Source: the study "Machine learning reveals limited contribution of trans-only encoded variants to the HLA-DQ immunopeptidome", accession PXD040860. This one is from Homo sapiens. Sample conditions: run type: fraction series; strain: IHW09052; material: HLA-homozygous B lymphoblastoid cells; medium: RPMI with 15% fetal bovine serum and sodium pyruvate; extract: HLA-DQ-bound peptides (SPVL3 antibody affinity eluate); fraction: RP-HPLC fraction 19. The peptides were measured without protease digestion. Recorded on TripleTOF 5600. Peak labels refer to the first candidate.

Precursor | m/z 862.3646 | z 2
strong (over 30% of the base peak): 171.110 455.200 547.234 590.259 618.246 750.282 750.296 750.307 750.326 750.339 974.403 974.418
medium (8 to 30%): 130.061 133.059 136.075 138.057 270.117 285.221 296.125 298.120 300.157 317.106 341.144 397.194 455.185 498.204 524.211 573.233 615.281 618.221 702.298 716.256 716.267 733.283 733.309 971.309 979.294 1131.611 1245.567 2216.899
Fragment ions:
y1 133.059
y2 296.125
y4 524.211
y6 750.307
b2 171.110
b3 300.157
b5 615.281
b6 702.298
b9 974.418
y6-NH3 733.283
PEN internal 341.144
immonium Y 136.075
Peptide: AVEWESSGQPENNYN
Certainty: almost certain, 99%
Alternatives: none close
Mods: none; Monoisotopic mass: 1722.7122 Da; Precursor error: +1.4 ppm; Intensity explained: 33%; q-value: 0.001; Protein's organism: Homo sapiens; Stretches of unproven order: A1-V2, W4-E5, S7-Q9, P10-E11